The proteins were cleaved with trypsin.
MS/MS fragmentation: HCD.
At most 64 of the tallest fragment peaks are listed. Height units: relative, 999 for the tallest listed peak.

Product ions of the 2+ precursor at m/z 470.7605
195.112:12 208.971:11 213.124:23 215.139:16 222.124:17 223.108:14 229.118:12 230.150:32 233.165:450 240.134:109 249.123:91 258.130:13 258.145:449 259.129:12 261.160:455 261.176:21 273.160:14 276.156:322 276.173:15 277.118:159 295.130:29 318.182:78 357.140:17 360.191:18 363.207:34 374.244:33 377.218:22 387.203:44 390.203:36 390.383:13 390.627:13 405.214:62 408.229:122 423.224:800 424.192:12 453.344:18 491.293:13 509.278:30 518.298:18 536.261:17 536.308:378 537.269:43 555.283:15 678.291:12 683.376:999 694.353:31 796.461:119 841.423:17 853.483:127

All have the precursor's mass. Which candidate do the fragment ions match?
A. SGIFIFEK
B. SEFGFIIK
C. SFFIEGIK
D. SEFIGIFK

A
Matching the b and y ions to the spectrum gives 9 for A, 1 for B, 1 for C and 1 for D.

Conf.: 99%
Peaks accounted for:
ion	m/z
a3	230.15
int. IF-28	233.17
b3-18	240.13
int. FE-28	249.12
b3	258.15
y2-17	259.13
int. IF	261.16
y2	276.16
int. FE	277.12
int. GIF	318.18
int. IFI	374.24
a4	377.22
b4-18	387.20
int. IFE	390.20
b4	405.21
int. FIF	408.23
y3	423.22
b5	518.30
y4	536.31
int. FIFE	537.27
y5	683.38
y6	796.46
y7	853.48